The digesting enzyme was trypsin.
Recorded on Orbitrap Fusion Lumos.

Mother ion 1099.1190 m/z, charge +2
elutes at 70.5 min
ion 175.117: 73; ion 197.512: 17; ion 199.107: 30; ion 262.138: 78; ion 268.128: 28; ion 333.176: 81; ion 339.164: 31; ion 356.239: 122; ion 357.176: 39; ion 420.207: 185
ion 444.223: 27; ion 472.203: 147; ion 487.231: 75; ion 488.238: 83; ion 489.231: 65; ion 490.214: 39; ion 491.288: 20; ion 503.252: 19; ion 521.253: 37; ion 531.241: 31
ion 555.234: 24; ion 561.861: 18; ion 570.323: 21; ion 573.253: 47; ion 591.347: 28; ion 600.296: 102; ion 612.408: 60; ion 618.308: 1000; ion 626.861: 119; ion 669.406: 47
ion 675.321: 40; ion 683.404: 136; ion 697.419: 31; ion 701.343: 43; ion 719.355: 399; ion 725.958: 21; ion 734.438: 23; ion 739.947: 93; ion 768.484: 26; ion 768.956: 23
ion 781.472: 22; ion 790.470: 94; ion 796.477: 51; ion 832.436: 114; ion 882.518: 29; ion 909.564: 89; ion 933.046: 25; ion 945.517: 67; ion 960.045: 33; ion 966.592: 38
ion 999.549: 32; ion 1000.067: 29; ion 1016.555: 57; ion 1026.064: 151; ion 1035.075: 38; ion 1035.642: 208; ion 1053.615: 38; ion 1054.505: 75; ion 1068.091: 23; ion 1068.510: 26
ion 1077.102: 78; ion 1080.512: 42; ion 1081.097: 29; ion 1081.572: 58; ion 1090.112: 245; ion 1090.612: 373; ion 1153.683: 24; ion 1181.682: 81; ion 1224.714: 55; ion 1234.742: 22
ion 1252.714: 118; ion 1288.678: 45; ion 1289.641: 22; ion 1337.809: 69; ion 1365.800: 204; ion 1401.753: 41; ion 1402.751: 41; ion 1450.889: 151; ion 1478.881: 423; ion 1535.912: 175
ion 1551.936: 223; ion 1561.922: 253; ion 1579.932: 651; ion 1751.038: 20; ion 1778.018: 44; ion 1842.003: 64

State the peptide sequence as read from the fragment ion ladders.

Converting the precursor at m/z 1099.1190 (2+) to neutral mass gives 2196.223 Da.

Starting from water plus a proton (19.018), the y series reads from the C-terminus:
y2 262.138: +243.120 = a gap that may be D + K, or G + W, or R + S (this step gives no order)
y3 333.176: +71.038 = A
y4 420.207: +87.031 = S
y5 521.253: +101.046 = T
y6 618.308: +97.055 = P
y7 719.355: +101.047 = T
y8 832.436: +113.081 = L/I
y9 945.517: +113.081 = L/I
y10 1016.555: +71.038 = A
y? 1288.678: +272.123 = a gap that this step does not resolve
y? 1401.753: +113.075 = L/I
y? 1842.003: +440.250 = a gap that this step does not resolve
How far from the last y ion to MH+? 355.23 = a gap that this step does not resolve

b-ion series, N-terminus onward, starting at 1.007 (a proton):
b? 356.239: +355.232 = a gap that this step does not resolve
b? 697.419: +341.180 = a gap that this step does not resolve
b? 796.477: +99.058 = V
b? 909.564: +113.087 = L/I
b? 966.592: +57.028 = G
b? 1053.615: +87.023 = S
b? 1181.682: +128.067 = Q
b? 1252.714: +71.032 = A
b? 1365.800: +113.086 = L/I
b? 1478.881: +113.081 = L/I
b? 1579.932: +101.051 = T
b? 1778.018: +198.086 = a gap that may be P + T (this step gives no order)

These singly charged ions give only part of the sequence: [gap 355.232][gap 341.180]VLGSQALLTPTSA[gap 243.120]. L is written for L/I.

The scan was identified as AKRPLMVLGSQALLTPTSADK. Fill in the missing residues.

AKR accounts for the 355.232 gap (calc. 355.233).
PLM accounts for the 341.180 gap (calc. 341.177).
DK accounts for the 243.120 gap (calc. 243.122).
Its calculated mass is 2196.230 Da, and the precursor gives 2196.223.

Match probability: 99%
Assignments: y2 262.138, y3 333.176, y4 420.207, y5 521.253, y6 618.308, y7 719.355, y8 832.436, y9 945.517, y10 1016.555, y13 1288.678, y14 1401.753, y18 1842.003, y19^2 999.549, b3 356.239, b6 697.419, b7 796.477, b8 909.564, b9 966.592, b10 1053.615, b11 1181.682, b11^2 591.347, b12 1252.714, b12^2 626.861, b13 1365.800, b13^2 683.404, b14 1478.881, b14^2 739.947, b15 1579.932, b15^2 790.470, b17 1778.018, b18^2 933.046, b20^2 1026.064, y5-H2O 503.252, y6-H2O 600.296, y7-H2O 701.343, b15-H2O 1561.922, b15-H2O^2 781.472, b19-NH3^2 960.045, a7 768.484, a11 1153.683, a12 1224.714, a13 1337.809, a14 1450.889, a15 1551.936, parent-H2O^2 1090.112, parent-NH3^2 1090.612, int(TP) 199.107, int(PTSA) 357.176, int(PTSAD) 472.203, y14 13C 1402.751